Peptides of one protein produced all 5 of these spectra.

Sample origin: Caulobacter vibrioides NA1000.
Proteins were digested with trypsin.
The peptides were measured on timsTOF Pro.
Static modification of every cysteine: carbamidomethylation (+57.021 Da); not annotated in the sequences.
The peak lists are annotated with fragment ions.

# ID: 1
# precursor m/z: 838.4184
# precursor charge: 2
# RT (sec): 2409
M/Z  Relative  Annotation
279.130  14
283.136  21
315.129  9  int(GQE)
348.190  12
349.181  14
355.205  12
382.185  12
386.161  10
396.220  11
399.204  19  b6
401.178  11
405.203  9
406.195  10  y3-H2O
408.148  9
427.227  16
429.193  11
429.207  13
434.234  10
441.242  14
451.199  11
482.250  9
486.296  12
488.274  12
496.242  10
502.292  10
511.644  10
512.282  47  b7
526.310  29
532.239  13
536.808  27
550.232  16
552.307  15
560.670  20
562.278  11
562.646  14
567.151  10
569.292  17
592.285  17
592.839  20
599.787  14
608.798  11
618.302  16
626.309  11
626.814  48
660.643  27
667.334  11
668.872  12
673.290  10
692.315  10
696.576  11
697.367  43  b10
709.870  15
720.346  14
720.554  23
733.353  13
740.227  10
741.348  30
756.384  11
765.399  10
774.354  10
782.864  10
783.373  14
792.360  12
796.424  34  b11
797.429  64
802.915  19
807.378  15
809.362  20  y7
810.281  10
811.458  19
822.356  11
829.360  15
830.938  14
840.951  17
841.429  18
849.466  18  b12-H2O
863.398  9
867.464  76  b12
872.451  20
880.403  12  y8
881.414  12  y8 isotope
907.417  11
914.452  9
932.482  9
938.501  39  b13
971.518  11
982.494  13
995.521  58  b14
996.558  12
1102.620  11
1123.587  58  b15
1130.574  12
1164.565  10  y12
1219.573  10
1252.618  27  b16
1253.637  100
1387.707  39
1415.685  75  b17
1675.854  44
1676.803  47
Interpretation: AGAAGALGGAVAAGQEYIE - firm

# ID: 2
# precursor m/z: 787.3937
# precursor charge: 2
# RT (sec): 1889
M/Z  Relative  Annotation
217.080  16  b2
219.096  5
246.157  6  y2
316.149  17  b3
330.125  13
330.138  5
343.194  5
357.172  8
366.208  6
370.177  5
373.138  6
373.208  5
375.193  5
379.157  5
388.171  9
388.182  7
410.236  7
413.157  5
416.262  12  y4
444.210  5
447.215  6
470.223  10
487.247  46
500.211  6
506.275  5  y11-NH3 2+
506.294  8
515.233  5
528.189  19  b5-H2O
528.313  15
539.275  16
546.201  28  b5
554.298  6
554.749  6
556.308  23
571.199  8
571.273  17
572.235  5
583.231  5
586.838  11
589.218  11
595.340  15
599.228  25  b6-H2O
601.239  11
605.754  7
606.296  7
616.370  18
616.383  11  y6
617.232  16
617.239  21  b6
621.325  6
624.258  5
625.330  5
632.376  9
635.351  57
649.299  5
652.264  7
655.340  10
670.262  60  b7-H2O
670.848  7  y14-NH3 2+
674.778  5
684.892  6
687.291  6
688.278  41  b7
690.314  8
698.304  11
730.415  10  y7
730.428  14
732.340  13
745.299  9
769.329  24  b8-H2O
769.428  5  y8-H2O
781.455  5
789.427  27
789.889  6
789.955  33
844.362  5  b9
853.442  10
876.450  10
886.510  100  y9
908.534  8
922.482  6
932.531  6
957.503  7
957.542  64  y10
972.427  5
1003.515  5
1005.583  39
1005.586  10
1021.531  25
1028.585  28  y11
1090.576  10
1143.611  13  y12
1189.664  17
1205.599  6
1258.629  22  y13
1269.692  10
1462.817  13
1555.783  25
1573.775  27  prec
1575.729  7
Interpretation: SEVDN(deam)AAVGNLSGIAR - firm

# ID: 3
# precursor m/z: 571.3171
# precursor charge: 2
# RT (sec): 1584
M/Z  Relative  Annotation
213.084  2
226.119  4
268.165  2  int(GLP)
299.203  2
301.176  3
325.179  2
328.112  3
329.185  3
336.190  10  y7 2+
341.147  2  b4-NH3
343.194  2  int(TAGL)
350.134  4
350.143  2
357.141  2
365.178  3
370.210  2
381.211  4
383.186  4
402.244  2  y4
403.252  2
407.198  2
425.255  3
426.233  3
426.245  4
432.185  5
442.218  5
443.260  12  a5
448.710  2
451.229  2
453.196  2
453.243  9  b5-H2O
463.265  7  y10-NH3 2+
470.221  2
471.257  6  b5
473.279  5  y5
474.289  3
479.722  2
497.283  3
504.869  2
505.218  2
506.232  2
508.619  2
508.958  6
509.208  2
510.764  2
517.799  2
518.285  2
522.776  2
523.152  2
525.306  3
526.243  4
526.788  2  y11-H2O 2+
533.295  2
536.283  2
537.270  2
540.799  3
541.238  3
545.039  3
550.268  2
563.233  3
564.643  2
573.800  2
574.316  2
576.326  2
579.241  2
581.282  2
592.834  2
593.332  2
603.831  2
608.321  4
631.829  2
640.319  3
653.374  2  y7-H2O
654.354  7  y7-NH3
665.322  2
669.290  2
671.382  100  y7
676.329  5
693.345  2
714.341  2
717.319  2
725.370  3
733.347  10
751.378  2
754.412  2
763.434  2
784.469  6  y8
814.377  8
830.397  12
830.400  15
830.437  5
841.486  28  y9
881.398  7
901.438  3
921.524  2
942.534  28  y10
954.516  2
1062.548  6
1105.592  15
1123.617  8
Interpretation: AQTGLPTAGLGR - firm

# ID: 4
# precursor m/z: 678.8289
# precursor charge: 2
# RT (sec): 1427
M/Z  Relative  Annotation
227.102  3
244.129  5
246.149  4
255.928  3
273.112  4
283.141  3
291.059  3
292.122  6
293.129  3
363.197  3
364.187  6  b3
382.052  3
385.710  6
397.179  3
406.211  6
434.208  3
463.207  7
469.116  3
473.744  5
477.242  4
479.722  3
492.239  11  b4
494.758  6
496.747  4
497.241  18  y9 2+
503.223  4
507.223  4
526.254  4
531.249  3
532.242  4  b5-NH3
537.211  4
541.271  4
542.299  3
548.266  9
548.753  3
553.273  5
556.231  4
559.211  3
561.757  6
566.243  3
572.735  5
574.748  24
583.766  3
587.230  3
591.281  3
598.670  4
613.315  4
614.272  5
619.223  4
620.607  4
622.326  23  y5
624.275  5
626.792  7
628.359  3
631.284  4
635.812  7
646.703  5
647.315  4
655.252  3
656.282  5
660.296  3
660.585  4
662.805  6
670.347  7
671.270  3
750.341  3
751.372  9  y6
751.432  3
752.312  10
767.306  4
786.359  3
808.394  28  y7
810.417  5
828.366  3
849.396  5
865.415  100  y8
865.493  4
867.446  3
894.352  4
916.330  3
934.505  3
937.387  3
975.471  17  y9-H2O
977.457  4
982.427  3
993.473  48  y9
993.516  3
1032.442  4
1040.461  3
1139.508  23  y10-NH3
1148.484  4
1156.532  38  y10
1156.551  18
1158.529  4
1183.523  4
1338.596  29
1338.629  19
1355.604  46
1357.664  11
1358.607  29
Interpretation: SLYQGGENYVAR - firm

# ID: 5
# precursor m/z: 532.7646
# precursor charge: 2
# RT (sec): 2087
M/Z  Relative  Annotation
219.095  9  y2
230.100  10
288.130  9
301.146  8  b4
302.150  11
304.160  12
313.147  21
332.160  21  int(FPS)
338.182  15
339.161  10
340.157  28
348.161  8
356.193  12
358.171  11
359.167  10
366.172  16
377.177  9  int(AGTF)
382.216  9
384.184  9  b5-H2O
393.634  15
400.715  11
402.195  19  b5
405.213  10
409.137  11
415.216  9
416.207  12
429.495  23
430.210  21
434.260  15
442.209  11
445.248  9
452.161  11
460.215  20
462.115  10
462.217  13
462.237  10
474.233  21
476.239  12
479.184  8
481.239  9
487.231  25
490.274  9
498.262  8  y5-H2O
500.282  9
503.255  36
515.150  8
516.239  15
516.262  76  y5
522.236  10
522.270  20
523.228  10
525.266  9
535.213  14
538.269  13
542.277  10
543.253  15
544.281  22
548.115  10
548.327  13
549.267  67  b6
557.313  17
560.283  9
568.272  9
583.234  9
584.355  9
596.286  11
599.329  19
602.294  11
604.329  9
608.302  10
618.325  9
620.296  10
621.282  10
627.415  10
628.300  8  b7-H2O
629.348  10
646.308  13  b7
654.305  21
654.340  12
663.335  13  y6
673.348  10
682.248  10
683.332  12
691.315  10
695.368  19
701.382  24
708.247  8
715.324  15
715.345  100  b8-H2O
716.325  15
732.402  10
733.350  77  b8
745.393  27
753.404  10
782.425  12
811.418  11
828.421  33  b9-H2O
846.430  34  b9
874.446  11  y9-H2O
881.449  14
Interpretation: TAAGTFPSIAE - firm

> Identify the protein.
OAR protein (CCNA_00974, A0A0H3C6X0).

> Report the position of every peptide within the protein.
SLYQGGENYVAR (400-411), SEVDNAAVGNLSGIAR (429-444), TAAGTFPSIAE (461-471), AGAAGALGGAVAAGQEYIE (519-537), AQTGLPTAGLGR (656-667).

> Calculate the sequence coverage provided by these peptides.
Coverage 7% (70/1055 residues).